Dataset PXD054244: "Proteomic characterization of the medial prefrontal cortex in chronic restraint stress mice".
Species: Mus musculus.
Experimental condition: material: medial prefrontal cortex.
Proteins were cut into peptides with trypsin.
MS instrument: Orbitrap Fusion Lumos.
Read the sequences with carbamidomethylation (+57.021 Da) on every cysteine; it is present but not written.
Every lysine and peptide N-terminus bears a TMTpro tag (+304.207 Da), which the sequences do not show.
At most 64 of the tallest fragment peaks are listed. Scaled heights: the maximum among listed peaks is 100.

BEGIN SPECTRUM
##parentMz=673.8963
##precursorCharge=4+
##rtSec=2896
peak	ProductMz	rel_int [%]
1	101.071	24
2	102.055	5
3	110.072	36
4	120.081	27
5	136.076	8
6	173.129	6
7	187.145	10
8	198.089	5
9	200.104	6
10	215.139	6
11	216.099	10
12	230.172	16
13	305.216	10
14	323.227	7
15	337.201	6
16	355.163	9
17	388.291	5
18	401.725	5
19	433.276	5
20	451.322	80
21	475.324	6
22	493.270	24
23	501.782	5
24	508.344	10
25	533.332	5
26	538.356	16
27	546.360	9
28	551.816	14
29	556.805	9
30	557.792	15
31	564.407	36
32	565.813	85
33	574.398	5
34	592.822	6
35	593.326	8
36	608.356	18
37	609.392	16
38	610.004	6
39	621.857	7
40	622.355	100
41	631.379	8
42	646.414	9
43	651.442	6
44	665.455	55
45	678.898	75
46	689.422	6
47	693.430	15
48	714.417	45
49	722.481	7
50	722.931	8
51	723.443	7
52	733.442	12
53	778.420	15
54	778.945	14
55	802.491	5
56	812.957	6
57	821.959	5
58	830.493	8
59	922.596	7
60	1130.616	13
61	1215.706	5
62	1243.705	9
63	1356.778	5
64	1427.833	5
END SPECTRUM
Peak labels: y1+ +K at 451.322 | y2+ +L at 564.407 | y3+ +T at 665.455 | y6+ +GSI at 922.596 | b3++ +RPD at 337.201 | b4++ +E at 401.725 | b6++ +IS at 501.782 | b7+ +Q at 1130.616 | b7++ at 565.813 | b8+ +I at 1243.705 | b8++ at 622.355 | b9+ +L at 1356.778 | b9++ at 678.898 | b10+ +A at 1427.833 | b10++ at 714.417 | b12++ +QS at 821.959 | b6-NH3++ at 493.270 | b7-H2O++ at 556.805 | b12-H2O++ at 812.957 | a8+ at 1215.706 | IT-CO internal at 187.145 | SQ-H2O internal at 198.089 | AQ internal at 200.104 | IT internal at 215.139 | SQ internal at 216.099 | imm. Q at 101.071 | imm. E at 102.055 | whole tag at 305.216
First choice: RPDEISQILAQSQGSITLK, almost certain, 99%
Error: +5.4 ppm | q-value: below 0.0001 | Taxon: Mus musculus | Order taken from the database: R1-D3, I5-S6, Q11-S12, G14-I16
Probable co-eluting peptide: QLFHPEQLITGK (3+), giving y2+ at 508.344 | b2+ at 546.360 | y3+ at 609.392 | b3+ at 693.430 | y4+ at 722.481 | b4+ at 830.493